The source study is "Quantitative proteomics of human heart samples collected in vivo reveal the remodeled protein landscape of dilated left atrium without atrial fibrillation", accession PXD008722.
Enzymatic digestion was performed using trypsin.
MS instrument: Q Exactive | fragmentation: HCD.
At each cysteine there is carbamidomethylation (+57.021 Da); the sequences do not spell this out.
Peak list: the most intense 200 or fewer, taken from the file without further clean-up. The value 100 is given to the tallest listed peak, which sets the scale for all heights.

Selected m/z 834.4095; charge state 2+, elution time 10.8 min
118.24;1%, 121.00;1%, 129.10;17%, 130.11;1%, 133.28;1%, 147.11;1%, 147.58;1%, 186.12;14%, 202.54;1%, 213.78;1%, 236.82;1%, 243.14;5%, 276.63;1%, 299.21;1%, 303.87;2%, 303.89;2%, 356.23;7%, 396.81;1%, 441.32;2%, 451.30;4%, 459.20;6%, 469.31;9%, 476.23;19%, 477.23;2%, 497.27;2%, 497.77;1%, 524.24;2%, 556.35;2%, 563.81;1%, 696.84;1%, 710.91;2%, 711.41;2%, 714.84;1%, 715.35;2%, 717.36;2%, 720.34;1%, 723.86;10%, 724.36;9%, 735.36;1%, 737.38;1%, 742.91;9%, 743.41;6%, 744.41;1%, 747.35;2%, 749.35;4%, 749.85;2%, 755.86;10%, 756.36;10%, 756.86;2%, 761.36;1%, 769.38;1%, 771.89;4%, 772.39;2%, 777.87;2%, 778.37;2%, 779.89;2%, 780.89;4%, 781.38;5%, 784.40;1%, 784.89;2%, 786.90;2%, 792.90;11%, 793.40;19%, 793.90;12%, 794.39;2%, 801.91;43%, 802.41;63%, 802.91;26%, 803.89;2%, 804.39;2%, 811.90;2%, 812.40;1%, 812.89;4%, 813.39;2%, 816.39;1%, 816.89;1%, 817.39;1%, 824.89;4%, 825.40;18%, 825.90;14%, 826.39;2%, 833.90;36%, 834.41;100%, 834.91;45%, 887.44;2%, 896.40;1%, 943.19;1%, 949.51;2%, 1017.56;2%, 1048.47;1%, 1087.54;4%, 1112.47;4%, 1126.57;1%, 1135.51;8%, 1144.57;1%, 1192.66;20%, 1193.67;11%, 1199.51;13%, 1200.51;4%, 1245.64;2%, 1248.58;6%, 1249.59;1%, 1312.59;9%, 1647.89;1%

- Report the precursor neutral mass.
  The calculation (m/z − 1.00728) × 2 returns 1666.804 Da.

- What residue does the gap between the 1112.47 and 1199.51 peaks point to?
  Delta = 87.04; match: serine (S) (residue mass 87.03).

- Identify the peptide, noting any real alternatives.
  LGGKLSSEDKETM(ox)EK
Conf.: 99%
Not ruled out: none in contention

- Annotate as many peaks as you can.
  834.41 parent++, 802.41 parent-CH4SO++, 834.91 parent++ iso1, 802.91 parent-CH4SO++ iso1, 825.40 parent-H2O++, 129.10 y1-H2O+, 825.90 parent-H2O++ iso1, 1199.51 y10+, 469.31 b5+, 1312.59 y11+, 1135.51 y10-CH4SO+, 356.23 b4+, 1248.58 y11-CH4SO+, 243.14 GGK internal, 781.38 y6+, 451.30 b5-H2O+, 1112.47 y9+, 1200.51 y10+ iso1, 749.35 y13++, 887.44 b9+, 778.37 y14++ iso1, 826.39 parent-H2O++ iso2, 556.35 b6+, 441.32 a5+, 524.24 y4+, 777.87 y14++, 749.85 y13++ iso1, 1245.64 b12+, 1126.57 b11-H2O+, 130.11 y1-H2O+ iso1, 761.36 b14++, 896.40 y7+, 147.11 y1+, 1144.57 b11+, 1249.59 y11-CH4SO+ iso1, 1048.47 y9-CH4SO+, 696.84 b13++, 299.21 GKL internal

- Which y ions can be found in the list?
  y1, y4, y6, y7, y9, y10, y11, y13 and y14.

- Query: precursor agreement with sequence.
  By calculation the m/z is 834.4115, which means an error of -2.3 ppm.

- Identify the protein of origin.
  Endoplasmic reticulum chaperone BiP (HSPA5, P11021), residues 582 to 596.